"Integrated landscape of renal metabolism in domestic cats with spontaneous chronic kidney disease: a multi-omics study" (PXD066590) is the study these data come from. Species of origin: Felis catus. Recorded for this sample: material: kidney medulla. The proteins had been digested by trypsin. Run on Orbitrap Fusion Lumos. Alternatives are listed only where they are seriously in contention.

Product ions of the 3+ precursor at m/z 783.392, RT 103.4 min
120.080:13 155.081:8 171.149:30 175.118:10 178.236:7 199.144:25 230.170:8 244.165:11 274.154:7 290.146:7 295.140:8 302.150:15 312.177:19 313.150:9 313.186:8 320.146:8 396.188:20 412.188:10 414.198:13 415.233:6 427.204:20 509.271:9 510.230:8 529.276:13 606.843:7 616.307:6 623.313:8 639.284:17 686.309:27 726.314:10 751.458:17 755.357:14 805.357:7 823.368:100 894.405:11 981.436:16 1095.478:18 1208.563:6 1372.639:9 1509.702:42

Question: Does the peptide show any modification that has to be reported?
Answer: No, none to report.

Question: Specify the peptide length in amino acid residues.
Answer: 22 residues long.

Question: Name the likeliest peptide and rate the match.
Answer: VVNPTNTIPGFLNSAPSPDDRH
Reliability: 0.99

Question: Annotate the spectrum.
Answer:
ion	m/z
imm(F)	120.080
int PG	155.081
a2	171.149
b2	199.144
int NPT-18	295.140
int PGF	302.150
y2	312.177
int NPT	313.150
b3	313.186
y5(2+)	320.146
y7(2+)	412.188
int PTNT	414.198
int IPGF	415.233
y3	427.204
int PGFLN	529.276
int PGFLNS	616.307
y5	639.284
y6	726.314
y14(2+)	755.357
y7-18	805.357
y7	823.368
y8	894.405
y9	981.436
y10	1095.478
y11	1208.563
y14	1509.702